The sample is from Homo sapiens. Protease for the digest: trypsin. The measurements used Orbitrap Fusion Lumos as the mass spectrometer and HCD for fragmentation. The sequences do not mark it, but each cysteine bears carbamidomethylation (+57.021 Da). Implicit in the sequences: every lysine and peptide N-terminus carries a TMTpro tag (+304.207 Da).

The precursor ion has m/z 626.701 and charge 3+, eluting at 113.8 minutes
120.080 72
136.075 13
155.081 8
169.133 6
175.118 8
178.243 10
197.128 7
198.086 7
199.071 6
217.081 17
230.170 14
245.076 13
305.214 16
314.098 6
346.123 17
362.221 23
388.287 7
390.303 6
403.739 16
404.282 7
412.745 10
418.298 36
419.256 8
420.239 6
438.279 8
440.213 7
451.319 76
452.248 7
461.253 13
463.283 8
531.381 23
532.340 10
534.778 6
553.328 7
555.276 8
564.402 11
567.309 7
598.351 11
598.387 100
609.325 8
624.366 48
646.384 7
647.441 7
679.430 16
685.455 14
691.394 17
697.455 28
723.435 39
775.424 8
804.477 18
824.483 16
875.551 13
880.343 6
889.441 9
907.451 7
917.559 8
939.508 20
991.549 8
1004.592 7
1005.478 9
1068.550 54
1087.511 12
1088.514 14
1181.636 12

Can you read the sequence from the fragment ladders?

The 3+ precursor at m/z 626.701 corresponds to a neutral mass of 1877.081 Da.

y ions, from the C-terminus, starting at water plus a proton (19.018):
y1 451.319: +432.301 = K(+304.21)
y2 598.387: +147.068 = F
y3 697.455: +99.068 = V
Beyond the last y ion, up to the whole peptide (MH+): 1180.63 = an unassigned stretch

In the b series, reading runs from the N-terminus and begins at a proton (1.007):
b2 553.328: +552.321 = a gap consistent with F + T, after taking off the terminal +304.21
b3 624.366: +71.038 = A
b4 723.435: +99.069 = V
b5 824.483: +101.048 = T
b6 939.508: +115.025 = D
b7 1068.550: +129.042 = E
b8 1181.636: +113.086 = L/I
Interval from the last b ion to the full peptide (MH+ less H2O): 678.44 = an unassigned stretch

From these steps alone: (552.321 Da)AVTDELVFK. Read L as L or I.

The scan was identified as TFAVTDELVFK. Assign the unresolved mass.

The gap of 552.321 is (tmtpro)-TF, calculated 552.323.
Its calculated mass is 1877.080 Da, and the precursor gives 1877.081.

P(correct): 0.99
Labelled peaks:
120.080 imm F
199.071 TD-18 internal
217.081 TD internal
245.076 DE internal
305.214 whole tag
346.123 TDE internal
451.319 y1
553.328 b2
598.387 y2
624.366 b3
697.455 y3
723.435 b4
824.483 b5
939.508 b6
1068.550 b7
1181.636 b8